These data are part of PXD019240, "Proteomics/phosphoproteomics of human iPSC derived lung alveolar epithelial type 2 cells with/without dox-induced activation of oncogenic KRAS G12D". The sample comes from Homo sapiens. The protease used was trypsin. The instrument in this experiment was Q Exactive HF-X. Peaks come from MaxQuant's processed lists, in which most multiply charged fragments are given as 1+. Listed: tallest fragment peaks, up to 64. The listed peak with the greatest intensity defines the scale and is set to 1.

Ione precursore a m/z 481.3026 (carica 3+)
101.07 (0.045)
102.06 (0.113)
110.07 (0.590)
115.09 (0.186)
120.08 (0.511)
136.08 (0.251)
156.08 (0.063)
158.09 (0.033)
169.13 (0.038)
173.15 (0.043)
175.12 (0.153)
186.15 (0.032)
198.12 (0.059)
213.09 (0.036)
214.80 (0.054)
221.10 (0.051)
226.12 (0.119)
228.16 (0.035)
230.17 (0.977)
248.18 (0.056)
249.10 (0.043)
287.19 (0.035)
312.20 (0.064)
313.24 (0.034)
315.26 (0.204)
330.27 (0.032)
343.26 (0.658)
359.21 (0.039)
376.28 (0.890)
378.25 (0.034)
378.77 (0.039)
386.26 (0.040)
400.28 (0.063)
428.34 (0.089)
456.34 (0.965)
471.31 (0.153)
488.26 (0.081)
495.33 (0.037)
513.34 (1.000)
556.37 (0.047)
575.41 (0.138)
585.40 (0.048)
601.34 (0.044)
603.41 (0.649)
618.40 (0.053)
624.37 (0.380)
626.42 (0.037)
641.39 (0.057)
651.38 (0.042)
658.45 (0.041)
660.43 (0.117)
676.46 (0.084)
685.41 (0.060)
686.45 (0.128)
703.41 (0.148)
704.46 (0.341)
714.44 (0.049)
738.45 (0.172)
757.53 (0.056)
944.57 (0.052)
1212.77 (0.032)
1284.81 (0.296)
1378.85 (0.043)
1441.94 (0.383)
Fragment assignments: 101.07 = imm(Q), 110.07 = imm(H), 120.08 = imm(F), 198.12 = internal PQ-CO, 226.12 = internal PQ, 230.17 = whole tag, 315.26 = a1, 343.26 = b1, 376.28 = y1, 428.34 = a2, 456.34 = b2, 495.33 = y2-H2O, 513.34 = y2, 575.41 = a3, 585.40 = b3-H2O, 603.41 = b3, 624.37 = y3-NH3, 641.39 = y3, 676.46 = a4, 686.45 = b4-H2O, 704.46 = b4, 738.45 = y4
Suggested sequence: (tmt)-LLFTPQHK(tmt)
Estimated probability: 0.99
Not ruled out: n/a
Modifications: a TMT 6/10/11-plex tag on the N-terminus and a TMT 6/10/11-plex tag on K8
Molecular formula: C63[13C]8H114N14[15N]2O15
Mass error: +0.1 ppm
Share of listed intensity explained: 71%
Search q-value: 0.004
Taxon: Homo sapiens
Precursor neutral mass: 1440.886 Da
Order taken from the database: none